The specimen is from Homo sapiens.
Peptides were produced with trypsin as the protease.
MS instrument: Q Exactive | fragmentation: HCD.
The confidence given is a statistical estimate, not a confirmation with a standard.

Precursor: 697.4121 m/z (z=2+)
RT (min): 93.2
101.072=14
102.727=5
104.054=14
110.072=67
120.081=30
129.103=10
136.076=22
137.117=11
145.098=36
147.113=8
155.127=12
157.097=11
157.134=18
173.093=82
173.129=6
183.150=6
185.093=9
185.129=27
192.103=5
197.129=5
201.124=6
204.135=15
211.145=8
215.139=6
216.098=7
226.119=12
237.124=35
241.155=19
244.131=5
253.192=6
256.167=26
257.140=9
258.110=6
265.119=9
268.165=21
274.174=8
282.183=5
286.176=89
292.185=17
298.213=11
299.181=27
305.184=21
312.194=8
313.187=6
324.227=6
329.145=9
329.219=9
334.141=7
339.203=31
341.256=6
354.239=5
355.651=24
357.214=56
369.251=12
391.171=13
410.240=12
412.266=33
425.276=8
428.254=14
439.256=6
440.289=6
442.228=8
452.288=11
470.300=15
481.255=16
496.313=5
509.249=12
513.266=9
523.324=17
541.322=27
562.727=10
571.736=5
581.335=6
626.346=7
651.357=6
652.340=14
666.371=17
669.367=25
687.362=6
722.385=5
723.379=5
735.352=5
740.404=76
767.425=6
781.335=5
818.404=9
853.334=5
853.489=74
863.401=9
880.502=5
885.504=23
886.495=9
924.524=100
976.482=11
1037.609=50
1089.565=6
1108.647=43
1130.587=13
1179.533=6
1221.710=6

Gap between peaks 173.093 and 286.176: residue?
Gap: 113.083 | Match: leucine or isoleucine (L/I) | Residue mass: 113.084

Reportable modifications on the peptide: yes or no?
Yes; a heavy SILAC label on K14.

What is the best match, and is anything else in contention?
#1 TALALAIAQELGSK[+8.0142]: 0.99

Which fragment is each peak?
Imm-Q (101.072) | y1-H2O (137.117) | a2 (145.098) | y1 (155.127) | internal AL-CO (157.134) | b2 (173.093) | internal AL (185.129) | internal ALA (256.167) | internal QE (258.110) | b3-H2O (268.165) | b3 (286.176) | internal LAL (298.213) | y3 (299.181) | internal IAQ (313.187) | internal AQE (329.145) | a4 (329.219) | b4-H2O (339.203) | b4 (357.214) | internal ALAL (369.251) | y4 (412.266) | internal IAQE (442.228) | b5-H2O (452.288) | b5 (470.300) | b6-H2O (523.324) | y6-H2O (651.357) | y6-NH3 (652.340) | y6 (669.367) | y7-NH3 (723.379) | y7 (740.404) | y8 (853.489) | y9 (924.524) | y10 (1037.609) | y11 (1108.647)